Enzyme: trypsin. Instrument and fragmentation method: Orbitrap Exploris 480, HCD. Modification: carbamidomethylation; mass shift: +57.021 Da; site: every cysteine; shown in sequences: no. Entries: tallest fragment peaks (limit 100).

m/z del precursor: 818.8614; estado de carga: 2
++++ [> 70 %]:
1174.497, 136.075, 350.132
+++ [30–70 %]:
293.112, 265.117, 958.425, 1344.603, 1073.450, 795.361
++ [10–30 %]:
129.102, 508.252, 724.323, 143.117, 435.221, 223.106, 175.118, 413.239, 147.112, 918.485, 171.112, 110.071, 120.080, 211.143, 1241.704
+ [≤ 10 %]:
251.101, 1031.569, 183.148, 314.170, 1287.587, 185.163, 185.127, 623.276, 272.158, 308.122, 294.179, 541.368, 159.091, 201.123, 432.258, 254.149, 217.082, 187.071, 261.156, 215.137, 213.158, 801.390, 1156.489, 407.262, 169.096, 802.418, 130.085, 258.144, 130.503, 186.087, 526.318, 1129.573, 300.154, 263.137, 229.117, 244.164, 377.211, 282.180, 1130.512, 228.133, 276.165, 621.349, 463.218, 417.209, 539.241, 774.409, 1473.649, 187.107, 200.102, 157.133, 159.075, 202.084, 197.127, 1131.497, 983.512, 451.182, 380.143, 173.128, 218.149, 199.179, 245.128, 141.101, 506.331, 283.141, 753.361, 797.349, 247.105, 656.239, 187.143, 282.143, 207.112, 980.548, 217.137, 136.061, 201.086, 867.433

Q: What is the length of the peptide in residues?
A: 14 residues long.

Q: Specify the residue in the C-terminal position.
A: Arginine, R.

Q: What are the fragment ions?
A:
* 136.075 = immonium Y
* 143.117 = GI-CO internal
* 159.075 = EG-CO internal
* 171.112 = GI internal
* 175.118 = y1
* 187.071 = EG internal
* 187.143 = IT-CO internal
* 197.127 = IT-H2O internal
* 215.137 = IT internal
* 217.082 = TD internal
* 254.149 = GIT-H2O internal
* 265.117 = a2
* 272.158 = GIT internal
* 276.165 = y2
* 282.143 = EGI-H2O internal
* 293.112 = b2
* 300.154 = EGI internal
* 350.132 = b3
* 377.211 = y3
* 380.143 = TDY internal
* 435.221 = a4
* 451.182 = TDYA internal
* 463.218 = b4
* 508.252 = y4
* 623.276 = y5
* 724.323 = y6
* 795.361 = y7
* 958.425 = y8
* 1073.450 = y9
* 1156.489 = y10-H2O
* 1174.497 = y10
* 1287.587 = y11
* 1344.603 = y12
* 1473.649 = y13

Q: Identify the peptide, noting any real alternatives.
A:
1) YEGITDYATDMTTR | firm, 99%

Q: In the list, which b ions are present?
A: b2, b3 and b4.